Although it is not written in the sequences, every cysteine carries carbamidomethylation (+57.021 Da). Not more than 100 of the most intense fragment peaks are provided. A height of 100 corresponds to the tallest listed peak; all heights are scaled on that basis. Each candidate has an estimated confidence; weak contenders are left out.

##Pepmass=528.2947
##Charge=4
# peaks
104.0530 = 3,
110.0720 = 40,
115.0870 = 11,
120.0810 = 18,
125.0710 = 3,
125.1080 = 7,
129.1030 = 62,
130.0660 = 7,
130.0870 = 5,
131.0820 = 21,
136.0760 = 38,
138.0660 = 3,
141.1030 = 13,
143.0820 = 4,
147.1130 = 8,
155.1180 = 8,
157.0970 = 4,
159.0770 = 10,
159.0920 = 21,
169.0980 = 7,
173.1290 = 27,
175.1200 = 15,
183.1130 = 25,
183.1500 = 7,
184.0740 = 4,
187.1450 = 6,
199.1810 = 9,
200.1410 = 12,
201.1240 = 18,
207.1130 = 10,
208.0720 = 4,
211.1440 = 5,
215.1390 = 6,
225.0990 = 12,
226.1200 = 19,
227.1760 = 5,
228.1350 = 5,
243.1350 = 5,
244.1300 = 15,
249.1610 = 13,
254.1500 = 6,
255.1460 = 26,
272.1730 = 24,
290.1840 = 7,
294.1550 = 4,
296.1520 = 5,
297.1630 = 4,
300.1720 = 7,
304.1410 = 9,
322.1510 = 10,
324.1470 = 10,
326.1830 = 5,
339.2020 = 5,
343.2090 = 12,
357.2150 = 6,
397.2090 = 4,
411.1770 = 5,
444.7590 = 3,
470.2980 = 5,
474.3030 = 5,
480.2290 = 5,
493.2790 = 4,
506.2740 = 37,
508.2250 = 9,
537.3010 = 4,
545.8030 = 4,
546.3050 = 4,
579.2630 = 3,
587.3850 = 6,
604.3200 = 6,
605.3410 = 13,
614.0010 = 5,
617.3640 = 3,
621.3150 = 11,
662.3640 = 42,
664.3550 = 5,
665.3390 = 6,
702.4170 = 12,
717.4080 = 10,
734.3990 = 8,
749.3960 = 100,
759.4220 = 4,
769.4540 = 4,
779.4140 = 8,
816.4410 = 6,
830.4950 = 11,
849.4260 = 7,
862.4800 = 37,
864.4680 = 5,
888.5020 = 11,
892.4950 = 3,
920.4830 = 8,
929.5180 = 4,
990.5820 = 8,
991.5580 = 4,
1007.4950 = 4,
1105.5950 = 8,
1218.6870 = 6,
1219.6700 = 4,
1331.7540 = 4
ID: LSAPSHWLLDKLSGVYAPR
Estimated confidence: firm, 99%
Modifications: none
Calculated mass: 2109.1371 Da
Precursor error: +6.0 ppm
Intensity explained: 67%
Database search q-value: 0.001
Observed mass: 2109.150 Da
Peak identities: [(110.0720, "immonium H"), (129.1030, "int GV-CO"), (131.0820, "int SA-CO"), (136.0760, "immonium Y"), (141.1030, "int AP-CO"), (157.0970, "int GV"), (159.0770, "int SA"), (159.0920, "immonium W"), (169.0980, "int AP"), (173.1290, "a2"), (175.1200, "y1"), (183.1130, "b2-H2O"), (199.1810, "int LL-CO"), (201.1240, "b2"), (225.0990, "int SH"), (227.1760, "int LL"), (244.1300, "int DK"), (254.1500, "b3-H2O"), (255.1460, "y2-NH3"), (272.1730, "y2"), (296.1520, "int HW-CO"), (300.1720, "int WL"), (304.1410, "int PSH-H2O"), (322.1510, "int PSH"), (324.1470, "int HW"), (326.1830, "y3-NH3"), (343.2090, "y3"), (357.2150, "int LDK"), (411.1770, "int SHW"), (470.2980, "int LLDK"), (506.2740, "y4"), (605.3410, "y5"), (621.3150, "int PSHWL"), (662.3640, "y6"), (734.3990, "int PSHWLL"), (749.3960, "y7"), (759.4220, "y13^2"), (862.4800, "y8"), (990.5820, "y9"), (1105.5950, "y10"), (1218.6870, "y11")]

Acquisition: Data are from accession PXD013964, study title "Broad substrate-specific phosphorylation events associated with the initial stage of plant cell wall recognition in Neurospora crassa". Species of origin: Neurospora crassa. Recorded for this sample: strain: FGSC 2489; genotype: wild type; medium: Vogel's salts, pre-grown on 2% sucrose; treatment: cellobiose; dose: 0.5%; time: 2 minute. The enzyme used for digestion was trypsin. Acquisition was done on Q Exactive.